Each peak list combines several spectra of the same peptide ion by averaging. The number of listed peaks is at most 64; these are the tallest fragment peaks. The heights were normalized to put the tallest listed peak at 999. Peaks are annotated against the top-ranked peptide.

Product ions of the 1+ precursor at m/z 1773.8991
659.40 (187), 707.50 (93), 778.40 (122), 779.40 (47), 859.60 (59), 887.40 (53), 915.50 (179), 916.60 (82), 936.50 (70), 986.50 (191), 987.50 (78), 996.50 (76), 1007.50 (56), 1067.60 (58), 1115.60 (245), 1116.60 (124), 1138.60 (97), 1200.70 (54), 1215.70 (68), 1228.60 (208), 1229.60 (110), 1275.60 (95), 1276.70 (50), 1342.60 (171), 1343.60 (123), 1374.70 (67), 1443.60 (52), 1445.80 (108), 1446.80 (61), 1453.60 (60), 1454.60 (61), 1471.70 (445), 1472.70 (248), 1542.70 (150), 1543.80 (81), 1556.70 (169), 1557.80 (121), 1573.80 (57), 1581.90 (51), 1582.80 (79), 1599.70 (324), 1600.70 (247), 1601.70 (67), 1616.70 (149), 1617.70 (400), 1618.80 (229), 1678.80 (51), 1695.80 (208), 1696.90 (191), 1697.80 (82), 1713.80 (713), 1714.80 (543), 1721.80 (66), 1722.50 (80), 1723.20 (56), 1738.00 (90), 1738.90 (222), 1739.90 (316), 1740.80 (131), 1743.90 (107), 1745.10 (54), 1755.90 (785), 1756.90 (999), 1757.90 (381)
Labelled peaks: 659.40 y6 | 707.50 b7 | 778.40 b8 | 779.40 b8 isotope | 915.50 b9 | 916.60 b9 isotope | 986.50 b10 | 987.50 b10 isotope | 996.50 y9 | 1115.60 b11 | 1116.60 b11 isotope | 1138.60 y11 | 1228.60 b12 | 1229.60 b12 isotope | 1275.60 y12 | 1276.70 y12 isotope | 1342.60 b13 | 1343.60 b13 isotope | 1374.70 y13 | 1445.80 y14 | 1446.80 y14 isotope | 1453.60 b14-H2O | 1471.70 b14 | 1472.70 b14 isotope | 1542.70 b15 | 1543.80 b15 isotope | 1556.70 y15-NH3 | 1557.80 y15-NH3 isotope | 1573.80 y15 | 1599.70 b16 | 1600.70 b16 isotope | 1755.90 precursor-H2O | 1756.90 precursor-NH3
Suggested sequence: ISQAVHAAHAEINEAGR
Reliability: 99%
Modified residues: none; Molecular formula: C74H120N26O25; Source protein: Ovalbumin (SERPINB14, P01012); Taxon: Gallus gallus

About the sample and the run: Sample organism: Gallus gallus. Frag. method: CID. Fragments were measured at unit resolution, so match them within 0.5 m/z.